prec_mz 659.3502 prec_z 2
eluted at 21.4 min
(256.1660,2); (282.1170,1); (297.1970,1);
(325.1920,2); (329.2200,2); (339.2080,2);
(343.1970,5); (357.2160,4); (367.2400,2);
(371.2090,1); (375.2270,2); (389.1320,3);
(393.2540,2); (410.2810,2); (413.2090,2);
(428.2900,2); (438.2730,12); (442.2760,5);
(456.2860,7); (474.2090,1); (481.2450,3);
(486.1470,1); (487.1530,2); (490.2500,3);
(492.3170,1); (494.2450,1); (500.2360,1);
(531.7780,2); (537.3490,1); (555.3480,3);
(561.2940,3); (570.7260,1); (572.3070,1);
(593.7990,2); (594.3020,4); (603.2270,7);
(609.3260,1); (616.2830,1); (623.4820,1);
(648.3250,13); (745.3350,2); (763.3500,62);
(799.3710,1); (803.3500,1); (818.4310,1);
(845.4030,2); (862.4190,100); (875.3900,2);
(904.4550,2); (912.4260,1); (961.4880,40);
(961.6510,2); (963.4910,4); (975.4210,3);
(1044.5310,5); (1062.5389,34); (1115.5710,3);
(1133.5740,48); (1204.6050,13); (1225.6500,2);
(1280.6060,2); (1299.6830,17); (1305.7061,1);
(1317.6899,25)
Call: IAATVVDSADDIK
How sure: confident, 99%
Other candidates: none
Mods: none
Theoretical neutral mass: 1316.6824 Da
Precursor mass error: +2.6 ppm
Backbone bonds with an ion: 10 of 12
Precursor neutral mass: 1316.686 Da
Cleavage: one end was not made by the enzyme
Order not fixed by the main ion series: D11-K13
Peak identities:
(256.1660,2) b3; (282.1170,1) unknown; (297.1970,1) unknown;
(325.1920,2) unknown; (329.2200,2) a4; (339.2080,2) b4-H2O;
(343.1970,5) internal-AATV; (357.2160,4) b4; (367.2400,2) unknown;
(371.2090,1) unknown; (375.2270,2) y3; (389.1320,3) internal-DSAD;
(393.2540,2) unknown; (410.2810,2) unknown; (413.2090,2) unknown;
(428.2900,2) a5; (438.2730,12) b5-H2O; (442.2760,5) unknown;
(456.2860,7) b5; (474.2090,1) unknown; (481.2450,3) y9++;
(486.1470,1) unknown; (487.1530,2) unknown; (490.2500,3) y4;
(492.3170,1) unknown; (494.2450,1) unknown; (500.2360,1) unknown;
(531.7780,2) y10++; (537.3490,1) b6-H2O; (555.3480,3) b6;
(561.2940,3) y5; (570.7260,1) unknown; (572.3070,1) unknown;
(593.7990,2) y12-H2O++; (594.3020,4) y12-NH3++; (603.2270,7) unknown;
(609.3260,1) unknown; (616.2830,1) unknown; (623.4820,1) unknown;
(648.3250,13) y6; (745.3350,2) y7-H2O; (763.3500,62) y7;
(799.3710,1) unknown; (803.3500,1) unknown; (818.4310,1) unknown;
(845.4030,2) y8-NH3; (862.4190,100) y8; (875.3900,2) unknown;
(904.4550,2) unknown; (912.4260,1) unknown; (961.4880,40) y9;
(961.6510,2) unknown; (963.4910,4) unknown; (975.4210,3) unknown;
(1044.5310,5) y10-H2O; (1062.5389,34) y10; (1115.5710,3) y11-H2O;
(1133.5740,48) y11; (1204.6050,13) y12; (1225.6500,2) unknown;
(1280.6060,2) unknown; (1299.6830,17) unknown; (1305.7061,1) unknown;
(1317.6899,25) precursor

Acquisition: The biological source of the sample is Phytophthora nicotianae. Experimental condition: material: zoospore flagella membrane fraction; time: zoospore stage; medium: V8 liquid medium, then 2% water agar for 7 days, zoospores released in water; extract: membrane-enriched (Mem-PER), SDS-PAGE gel band in-gel tryptic digest. Peptides were generated by digestion with trypsin. Instrument of acquisition: timsTOF Pro.